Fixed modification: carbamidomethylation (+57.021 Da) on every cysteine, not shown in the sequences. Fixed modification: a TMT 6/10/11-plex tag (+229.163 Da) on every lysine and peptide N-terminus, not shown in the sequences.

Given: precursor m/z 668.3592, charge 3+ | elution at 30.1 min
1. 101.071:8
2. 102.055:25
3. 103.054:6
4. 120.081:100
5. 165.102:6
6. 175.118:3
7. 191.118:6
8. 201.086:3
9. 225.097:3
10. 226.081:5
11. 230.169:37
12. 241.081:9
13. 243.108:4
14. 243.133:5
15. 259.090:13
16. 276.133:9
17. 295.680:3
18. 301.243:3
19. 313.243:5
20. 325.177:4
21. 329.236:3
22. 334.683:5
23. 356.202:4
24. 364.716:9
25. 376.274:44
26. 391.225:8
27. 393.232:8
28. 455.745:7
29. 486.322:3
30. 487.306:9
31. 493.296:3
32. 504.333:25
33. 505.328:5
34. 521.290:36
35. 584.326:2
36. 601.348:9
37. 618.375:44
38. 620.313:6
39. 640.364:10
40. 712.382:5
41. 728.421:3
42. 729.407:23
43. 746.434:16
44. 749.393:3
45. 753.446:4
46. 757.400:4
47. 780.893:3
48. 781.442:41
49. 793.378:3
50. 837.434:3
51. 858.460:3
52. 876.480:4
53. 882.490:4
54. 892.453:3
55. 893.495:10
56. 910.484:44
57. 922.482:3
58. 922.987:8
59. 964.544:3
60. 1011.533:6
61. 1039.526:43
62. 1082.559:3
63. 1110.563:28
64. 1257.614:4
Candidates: {"YQFLEEAFQNQK": 0.60, "YQFIEEAFQNQK": 0.40}
Mass alone cannot separate the I and L versions.
Peak annotations under the best match:
ion	m/z
imm. Q	101.071
imm. E	102.055
imm. F	120.081
internal EA	201.086
cleaved tag	230.169
internal EE-H2O	241.081
internal QN	243.108
internal LE	243.133
internal EE	259.090
internal QF	276.133
y1	376.274
b1	393.232
y2-H2O	486.322
y2-NH3	487.306
a2	493.296
y2	504.333
b2	521.290
y3-NH3	601.348
y3	618.375
a3	640.364
y4-H2O	728.421
y4-NH3	729.407
y4	746.434
a4	753.446
b4	781.442
y5-NH3	876.480
a5	882.490
y5	893.495
b5	910.484
y6	964.544
a6	1011.533
b6	1039.526
b7	1110.563

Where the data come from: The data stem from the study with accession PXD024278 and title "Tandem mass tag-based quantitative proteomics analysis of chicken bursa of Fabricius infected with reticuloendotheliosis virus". Sample source (organism): Gallus gallus. The study examines how reticuloendotheliosis virus infection changes the proteome of the chicken bursa of Fabricius over time. Uninfected control chickens were compared with chickens 7, 14, 21 and 28 days after intraperitoneal infection, three chickens per group, using TMT labelling with all groups pooled in each multiplexed set. Bursa ground in liquid nitrogen, TCA/acetone precipitation, SDS lysis, trypsin digestion, TMT labelling and pooling, high-pH reversed-phase fractionation into 6 fractions; nanoLC (EASY-nLC 1000) Q Exactive Plus DDA. The sample: strain: specific-pathogen-free chicken; material: bursa of Fabricius; fraction: 5. Protease: trypsin. MS instrument: Q Exactive Plus | fragmentation: HCD.